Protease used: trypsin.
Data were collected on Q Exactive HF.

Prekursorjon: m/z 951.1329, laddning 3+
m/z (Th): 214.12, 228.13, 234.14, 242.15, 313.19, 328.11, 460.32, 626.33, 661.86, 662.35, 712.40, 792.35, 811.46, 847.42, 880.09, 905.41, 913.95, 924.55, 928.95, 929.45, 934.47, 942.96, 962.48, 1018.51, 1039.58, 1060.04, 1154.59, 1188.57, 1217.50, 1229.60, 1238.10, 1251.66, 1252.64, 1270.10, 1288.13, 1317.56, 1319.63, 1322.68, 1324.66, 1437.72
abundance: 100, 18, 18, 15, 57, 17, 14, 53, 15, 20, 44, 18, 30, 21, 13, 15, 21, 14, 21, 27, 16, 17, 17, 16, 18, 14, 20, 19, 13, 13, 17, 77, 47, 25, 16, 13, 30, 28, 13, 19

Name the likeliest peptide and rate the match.
NVVYEEIKM[+15.9949]YEDAPDDIVHDLLSK
Confidence: confident

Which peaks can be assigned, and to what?
214.12: b2; 234.14: y2; 313.19: b3; 328.11: int(PDD); 460.32: y4; 626.33: y11²⁺; 661.86: y12²⁺; 662.35: y12²⁺ 13C; 712.40: y6; 792.35: b13-NH3²⁺; 811.46: y7; 847.42: b7; 880.09: y22³⁺; 924.55: y8; 1039.58: y9; 1154.59: y10; 1188.57: y20²⁺; 1238.10: y21-CH4SO²⁺; 1251.66: y11; 1270.10: y21²⁺; 1319.63: y22²⁺; 1322.68: y12; 1437.72: y13